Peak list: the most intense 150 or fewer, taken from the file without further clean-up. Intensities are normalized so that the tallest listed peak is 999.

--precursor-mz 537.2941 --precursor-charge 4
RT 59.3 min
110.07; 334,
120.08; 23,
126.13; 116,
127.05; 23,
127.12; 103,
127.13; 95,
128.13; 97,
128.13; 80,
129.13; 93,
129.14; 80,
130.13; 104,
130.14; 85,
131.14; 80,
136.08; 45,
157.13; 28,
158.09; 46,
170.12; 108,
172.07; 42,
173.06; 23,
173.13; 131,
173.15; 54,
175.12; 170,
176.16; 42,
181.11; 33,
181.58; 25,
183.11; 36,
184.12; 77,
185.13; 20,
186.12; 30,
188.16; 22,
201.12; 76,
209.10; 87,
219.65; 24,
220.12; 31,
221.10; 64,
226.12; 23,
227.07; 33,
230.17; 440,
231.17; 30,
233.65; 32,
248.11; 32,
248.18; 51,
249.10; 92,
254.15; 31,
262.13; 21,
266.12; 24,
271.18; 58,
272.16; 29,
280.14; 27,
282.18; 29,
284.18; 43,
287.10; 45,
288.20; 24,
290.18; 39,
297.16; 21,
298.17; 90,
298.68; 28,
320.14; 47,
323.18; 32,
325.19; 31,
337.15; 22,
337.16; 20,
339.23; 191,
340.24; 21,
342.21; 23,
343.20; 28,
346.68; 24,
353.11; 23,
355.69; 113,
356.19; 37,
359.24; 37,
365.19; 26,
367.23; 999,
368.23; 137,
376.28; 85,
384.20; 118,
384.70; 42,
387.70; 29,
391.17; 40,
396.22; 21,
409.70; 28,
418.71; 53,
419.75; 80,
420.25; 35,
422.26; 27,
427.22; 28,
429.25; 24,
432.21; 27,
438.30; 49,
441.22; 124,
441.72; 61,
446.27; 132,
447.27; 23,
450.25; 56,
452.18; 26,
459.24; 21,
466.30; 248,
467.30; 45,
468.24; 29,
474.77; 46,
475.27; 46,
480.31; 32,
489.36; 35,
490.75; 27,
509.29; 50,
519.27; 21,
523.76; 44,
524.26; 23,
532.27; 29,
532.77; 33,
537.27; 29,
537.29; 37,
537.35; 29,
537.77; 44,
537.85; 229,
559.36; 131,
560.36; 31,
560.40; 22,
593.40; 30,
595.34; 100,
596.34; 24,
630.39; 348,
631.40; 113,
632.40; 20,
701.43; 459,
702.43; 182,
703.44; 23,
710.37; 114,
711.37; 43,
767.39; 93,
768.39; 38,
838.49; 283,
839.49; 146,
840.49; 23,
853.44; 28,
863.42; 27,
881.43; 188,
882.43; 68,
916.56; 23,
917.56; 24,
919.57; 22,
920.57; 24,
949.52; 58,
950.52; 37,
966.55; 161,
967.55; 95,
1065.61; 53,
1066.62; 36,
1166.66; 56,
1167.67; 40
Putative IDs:
- (tmt)-HVEDGNVTVQHAALSALR (high)
Molecular formula: C89[13C]4H153N28[15N]O29
Monoisotopic mass: 2145.1494 Da
Precursor mass error: -1.0 ppm
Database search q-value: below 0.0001
Precursor neutral mass: 2145.147 Da
Peaks accounted for:
  367.23 b1
  701.43 y7
  230.17 cleaved tag
  630.39 y6
  110.07 immonium H
  838.49 y8
  466.30 b2
  339.23 a1
  881.43 b6
  702.43 y7 iso1
  175.12 y1
  966.55 y9
  839.49 y8 iso1
  368.23 b1 iso1
  446.27 y4
  559.36 y5
  173.13 VT-CO internal
  441.22 b6 2+
  384.20 b5 2+
  126.13 tag reporter
  710.37 b4
  631.40 y6 iso1
  355.69 b4 2+
  130.13 tag reporter
  127.12 tag reporter
  595.34 b3
  128.13 tag reporter
  967.55 y9 iso1
  127.13 tag reporter
  767.39 b5
  129.13 tag reporter
  298.17 b3 2+
  209.10 HA internal
  130.14 tag reporter
  129.14 tag reporter
  131.14 tag reporter
  128.13 tag reporter
  419.75 y8 2+
  184.12 b1 2+
  201.12 VT internal
  882.43 b6 iso1
  441.72 b6 2+ iso1
  271.18 y2-NH3
  949.52 y9-NH3
  1166.66 y11
  1065.61 y10
  438.30 a2
  474.77 y9-H2O 2+
  475.27 y9-NH3 2+
  158.09 y1-NH3
  467.30 b2 iso1
  287.10 DGN internal
  711.37 b4 iso1
  172.07 GN internal
  384.70 b5 2+ iso1
  1167.67 y11 iso1
  768.39 b5 iso1
  950.52 y9-NH3 iso1
  356.19 b4 2+ iso1
  359.24 y3
  183.11 VT-H2O internal
  1066.62 y10 iso1
  420.25 y8 2+ iso1
  532.77 b8-H2O 2+ iso1
  181.11 HA-CO internal
  233.65 b2 2+
  254.15 ALS-H2O internal
  560.36 y5 iso1
  231.17 cleaved tag iso1
  532.27 b8-H2O 2+
  272.16 ALS internal
  298.68 b3 2+ iso1
  157.13 AL-CO internal
  853.44 a6
  343.20 AALS internal
  432.21 b6-H2O 2+
  280.14 HAA internal
  863.42 b6-H2O
  490.75 b7 2+
  365.19 VQH internal
  596.34 b3 iso1
  266.12 QH internal
  429.25 y4-NH3
  346.68 b4-H2O 2+
  288.20 y2
  173.06 DG internal
  342.21 y3-NH3
  840.49 y8 iso2
  447.27 y4 iso1
  703.44 y7 iso2
  340.24 a1 iso1
  337.16 QHA internal
  185.13 AL internal
  632.40 y6 iso2

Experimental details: In terms of species, the sample is from Mus musculus. The study asks how loss of the kinases NDR1 and NDR2 in neurons affects brain proteostasis, endocytosis and autophagy. Hippocampi from five neuron-specific Ndr1/2 double knockout mice and five control littermates at postnatal day 20 were TMT 10-plex labelled and analysed for total proteome and phosphoproteome. Only two runs are deposited: one high-pH fraction of the total proteome acquired with two fragmentation methods. Conditions of this sample: strain: C57BL/6J background; material: hippocampus; time: postnatal day 20; extract: total proteome (phospho-enrichment flow-through), high-pH reversed-phase fraction; tmt mix: 5 control and 5 Ndr1/2 double knockout hippocampi; fraction: high-pH fraction 4. Digested with trypsin. MS instrument: Orbitrap Eclipse | fragmentation: HCD.